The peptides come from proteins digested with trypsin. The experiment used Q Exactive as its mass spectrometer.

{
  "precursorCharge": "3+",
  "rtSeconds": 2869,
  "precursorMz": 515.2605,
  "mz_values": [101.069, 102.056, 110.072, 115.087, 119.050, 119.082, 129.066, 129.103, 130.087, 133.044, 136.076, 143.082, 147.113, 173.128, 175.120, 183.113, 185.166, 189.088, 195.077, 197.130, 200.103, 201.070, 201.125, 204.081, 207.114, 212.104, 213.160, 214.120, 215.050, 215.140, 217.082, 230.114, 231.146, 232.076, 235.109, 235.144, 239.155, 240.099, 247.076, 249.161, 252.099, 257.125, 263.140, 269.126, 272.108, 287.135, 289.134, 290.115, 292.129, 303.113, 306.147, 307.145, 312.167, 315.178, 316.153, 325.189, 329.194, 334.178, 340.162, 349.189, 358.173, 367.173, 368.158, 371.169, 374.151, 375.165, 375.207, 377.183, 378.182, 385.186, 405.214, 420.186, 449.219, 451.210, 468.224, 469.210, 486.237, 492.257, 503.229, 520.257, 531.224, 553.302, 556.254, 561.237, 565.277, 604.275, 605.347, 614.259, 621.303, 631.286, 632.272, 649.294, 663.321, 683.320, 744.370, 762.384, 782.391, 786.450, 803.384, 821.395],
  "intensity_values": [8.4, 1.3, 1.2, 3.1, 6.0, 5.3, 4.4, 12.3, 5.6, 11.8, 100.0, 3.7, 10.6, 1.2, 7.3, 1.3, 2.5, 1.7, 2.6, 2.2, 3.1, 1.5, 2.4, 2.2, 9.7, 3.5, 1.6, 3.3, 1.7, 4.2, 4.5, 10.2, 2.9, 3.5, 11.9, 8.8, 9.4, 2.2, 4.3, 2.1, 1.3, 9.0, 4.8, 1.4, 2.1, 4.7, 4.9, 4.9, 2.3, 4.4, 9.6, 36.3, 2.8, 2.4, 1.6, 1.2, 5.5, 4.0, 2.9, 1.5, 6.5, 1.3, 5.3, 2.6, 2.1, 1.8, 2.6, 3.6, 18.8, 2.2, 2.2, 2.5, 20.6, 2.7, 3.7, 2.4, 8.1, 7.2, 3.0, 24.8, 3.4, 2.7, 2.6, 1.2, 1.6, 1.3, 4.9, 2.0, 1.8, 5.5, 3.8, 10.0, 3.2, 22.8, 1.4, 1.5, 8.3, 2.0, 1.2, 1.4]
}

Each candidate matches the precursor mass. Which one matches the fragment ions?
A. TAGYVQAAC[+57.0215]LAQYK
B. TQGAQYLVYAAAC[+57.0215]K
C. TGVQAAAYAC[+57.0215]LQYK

Candidate B: TQGAQYLVYAAAC[+57.0215]K. Ion matches (b and y): 4 for A, 13 for B and 3 for C.

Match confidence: 99%
Labelled peaks: {"int. AA-28": 115.087, "int. GA": 129.066, "y1-18": 129.103, "y1-17": 130.087, "C(cam) immonium": 133.044, "Y immonium": 136.076, "int. AA": 143.082, "y1": 147.113, "int. LV-28": 185.166, "int. AQ": 200.103, "int. AC[+57.0215]-28": 204.081, "int. YA-28": 207.114, "b2-18": 212.104, "int. LV": 213.160, "int. AAA": 214.120, "b2": 230.114, "int. AC[+57.0215]": 232.076, "int. YA": 235.109, "int. QGA": 257.125, "b3-18": 269.126, "b3": 287.135, "y2-18": 289.134, "y2-17": 290.115, "int. QY": 292.129, "int. AAC[+57.0215]": 303.113, "int. YAA": 306.147, "y2": 307.145, "int. VYA": 334.178, "b4-18": 340.162, "b4": 358.173, "int. AAAC[+57.0215]": 374.151, "int. YAAA": 377.183, "y3": 378.182, "int. QGAQ": 385.186, "int. QYL": 405.214, "int. GAQY": 420.186, "y4": 449.219, "b5-18": 468.224, "b5-17": 469.210, "b5": 486.237, "y5-17": 503.229, "y5": 520.257, "a6": 621.303, "b6-18": 631.286, "b6-17": 632.272, "b6": 649.294, "y6": 683.320, "b7-18": 744.370, "b7": 762.384, "y7": 782.391}
Looks chimeric with: VYSEVFGTGNYPGR, charge 3, m/z 515.92; its peaks: y1 175.120, b2 263.140, y3 329.194, y4 492.257, y6 663.321, y8 821.395